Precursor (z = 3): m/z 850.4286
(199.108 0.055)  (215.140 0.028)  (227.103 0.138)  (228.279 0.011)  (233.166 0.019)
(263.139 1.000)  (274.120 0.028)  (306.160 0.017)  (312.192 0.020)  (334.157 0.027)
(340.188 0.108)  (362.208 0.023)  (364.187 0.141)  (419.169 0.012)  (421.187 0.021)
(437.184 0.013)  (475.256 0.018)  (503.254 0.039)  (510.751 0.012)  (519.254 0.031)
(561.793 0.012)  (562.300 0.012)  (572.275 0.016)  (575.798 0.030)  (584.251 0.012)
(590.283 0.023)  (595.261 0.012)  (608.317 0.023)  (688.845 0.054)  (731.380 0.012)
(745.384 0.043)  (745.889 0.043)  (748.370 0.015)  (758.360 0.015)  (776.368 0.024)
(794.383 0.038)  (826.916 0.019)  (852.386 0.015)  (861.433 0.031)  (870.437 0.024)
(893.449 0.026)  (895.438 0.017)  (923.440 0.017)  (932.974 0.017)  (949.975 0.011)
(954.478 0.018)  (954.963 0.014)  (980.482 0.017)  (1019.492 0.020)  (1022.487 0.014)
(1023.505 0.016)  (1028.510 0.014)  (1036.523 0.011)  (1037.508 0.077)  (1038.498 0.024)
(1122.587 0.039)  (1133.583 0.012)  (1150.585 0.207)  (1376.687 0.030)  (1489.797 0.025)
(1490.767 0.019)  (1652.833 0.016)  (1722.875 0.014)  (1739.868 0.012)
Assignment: KAVGHDGEVSGLPEIYSWFITPF
Estimated confidence: high
Molecular formula: C121H173N27O34 | Calculated monoisotopic mass: 2548.2638 Da | Intensity explained: 87% | Cleavages seen: 12 of 22 | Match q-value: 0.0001 | Protein match: 30K protein 7 (693043, H9B440) | Taxon: Bombyx mori | Residues the ladder does not order: K1-D6, G7-E8, P13-E14, W18-I20, P22-F23
Fragment ions:
internal TP	199.11
internal IT	215.14
internal PE	227.10
y2	263.14
internal SW	274.12
internal WF-CO	306.16
internal ITP	312.19
internal WF	334.16
internal LPE	340.19
internal FIT	362.21
y3	364.19
internal YSW-H2O	419.17
internal SWF	421.19
internal YSW	437.18
internal PEIY	503.25
b11++	519.25
b12++	575.80
internal YSWF	584.25
internal PEIYS	590.28
b6	608.32
b14++	688.85
b15++	745.38
b15++ 13C	745.89
b8-H2O	776.37
b8	794.38
b16++	826.92
b17-H2O++	861.43
b17++	870.44
b9	893.45
b18-H2O++	954.48
b18-NH3++	954.96
b10	980.48
b11-H2O	1019.49
b11	1037.51
a12	1122.59
b12	1150.59
b14	1376.69
b16	1652.83
b17	1739.87

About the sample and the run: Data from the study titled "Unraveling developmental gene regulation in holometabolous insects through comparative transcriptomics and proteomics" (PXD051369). The analysed material came from Bombyx mori. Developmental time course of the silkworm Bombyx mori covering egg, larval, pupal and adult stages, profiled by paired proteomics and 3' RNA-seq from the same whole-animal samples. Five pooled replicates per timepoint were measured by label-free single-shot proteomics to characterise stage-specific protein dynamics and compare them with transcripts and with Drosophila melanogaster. Sample details: material: whole animal; time: egg, freshly laid (white); stage: egg. The proteins underwent trypsin digestion. The measurements used Orbitrap Exploris 480 as the mass spectrometer and HCD for fragmentation.